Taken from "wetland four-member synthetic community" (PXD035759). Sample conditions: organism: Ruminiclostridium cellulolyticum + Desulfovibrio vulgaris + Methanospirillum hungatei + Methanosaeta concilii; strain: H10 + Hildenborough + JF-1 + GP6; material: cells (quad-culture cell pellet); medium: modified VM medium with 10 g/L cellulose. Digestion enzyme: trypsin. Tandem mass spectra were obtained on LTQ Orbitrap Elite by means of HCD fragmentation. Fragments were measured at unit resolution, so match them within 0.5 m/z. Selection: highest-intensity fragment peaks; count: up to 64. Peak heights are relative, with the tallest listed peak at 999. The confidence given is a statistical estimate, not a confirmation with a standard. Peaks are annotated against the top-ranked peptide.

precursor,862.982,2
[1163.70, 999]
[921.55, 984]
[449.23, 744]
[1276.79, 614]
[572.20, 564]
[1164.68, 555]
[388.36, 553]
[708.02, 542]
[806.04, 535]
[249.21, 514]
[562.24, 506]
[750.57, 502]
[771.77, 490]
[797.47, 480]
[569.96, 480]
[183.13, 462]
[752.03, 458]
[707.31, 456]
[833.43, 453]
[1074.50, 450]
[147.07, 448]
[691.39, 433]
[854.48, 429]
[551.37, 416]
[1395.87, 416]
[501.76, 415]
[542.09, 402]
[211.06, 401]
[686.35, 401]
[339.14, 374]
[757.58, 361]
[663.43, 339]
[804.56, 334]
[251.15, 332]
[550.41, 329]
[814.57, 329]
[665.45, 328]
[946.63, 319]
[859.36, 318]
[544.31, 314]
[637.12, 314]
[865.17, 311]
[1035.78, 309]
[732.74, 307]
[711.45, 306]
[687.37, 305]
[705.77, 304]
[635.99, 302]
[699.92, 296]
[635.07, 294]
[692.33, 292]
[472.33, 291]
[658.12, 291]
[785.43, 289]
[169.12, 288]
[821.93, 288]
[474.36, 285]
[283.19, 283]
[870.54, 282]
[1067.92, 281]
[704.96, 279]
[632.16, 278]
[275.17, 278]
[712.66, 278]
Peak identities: {"147.07": "y1", "183.13": "a2", "211.06": "b2", "388.36": "y4", "449.23": "b4", "551.37": "y5", "562.24": "b5", "663.43": "a6 or y6-NH3", "691.39": "b6", "804.56": "b7", "921.55": "y9", "1163.70": "y11", "1164.68": "y11 M+1", "1276.79": "y12"}
Peptide matches:
1. LPTHIEIGALEYGLAK - 99%
Modifications: none
Elemental formula: C80H129N19O23
Calculated mass: 1723.9509 Da
Intensity explained: 30%
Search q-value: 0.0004
Species: Ruminiclostridium cellulolyticum
Measured neutral mass: 1723.949 Da